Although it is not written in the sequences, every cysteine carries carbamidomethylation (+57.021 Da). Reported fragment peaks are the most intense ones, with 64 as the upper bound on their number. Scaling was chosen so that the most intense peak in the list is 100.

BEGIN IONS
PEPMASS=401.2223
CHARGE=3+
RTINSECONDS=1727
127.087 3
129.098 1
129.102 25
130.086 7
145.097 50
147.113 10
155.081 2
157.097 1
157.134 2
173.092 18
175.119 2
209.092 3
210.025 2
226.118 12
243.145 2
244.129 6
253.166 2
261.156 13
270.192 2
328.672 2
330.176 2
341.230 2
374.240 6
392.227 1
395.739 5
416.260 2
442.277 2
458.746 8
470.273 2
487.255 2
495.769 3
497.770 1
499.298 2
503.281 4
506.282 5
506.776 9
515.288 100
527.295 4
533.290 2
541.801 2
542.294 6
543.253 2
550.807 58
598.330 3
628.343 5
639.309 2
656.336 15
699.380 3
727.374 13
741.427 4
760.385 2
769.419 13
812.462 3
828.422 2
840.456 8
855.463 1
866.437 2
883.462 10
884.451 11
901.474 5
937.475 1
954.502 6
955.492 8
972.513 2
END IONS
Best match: TALREQELNK
Estimated confidence: 0.99
Modified residues: none
Theoretical neutral mass: 1200.6463 Da
Bonds covered: 8 of 9
Source protein: Large ribosomal subunit protein uL29 (rpmC, Q88XX8)
Protein positions: 55-64
Order not shown by the fragments: E5-Q6
Annotated peaks:
- y8++, 515.288
- y9++, 550.807
- a2, 145.097
- y1-H2O, 129.102
- b2, 173.092
- y2, 261.156
- y1, 147.113
- y8-NH3++, 506.776
- y7++, 458.746
- y1-NH3, 130.086
- y3, 374.240
- y2-NH3, 244.129
- y9-NH3++, 542.294
- y8-H2O++, 506.282
- int LREQ, 527.295
- y4, 503.281
- b6, 699.380
- int ALR, 341.230
- b2-H2O, 155.081
- int REQE, 543.253
- b7, 828.422
- y9-H2O++, 541.801
- y6, 760.385
- int LR, 270.192
- b4, 442.277
- int ALRE, 470.273
- y2-H2O, 243.145

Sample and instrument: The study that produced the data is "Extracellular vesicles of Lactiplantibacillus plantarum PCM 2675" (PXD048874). EVs from cells on MRS agar by differential centrifugation; 20 µg protein in SDS Tris buffer, sonicated, TCA precipitated, Trypsin/Lys-C digested; nanoLC (UltiMate 3000) with Q Exactive HF, data-dependent MS/MS. Experimental condition: organism: Lactiplantibacillus plantarum; strain: PCM 2675; material: extracellular vesicles; medium: MRS agar. For digestion, trypsin was used. The instrument used was Q Exactive HF.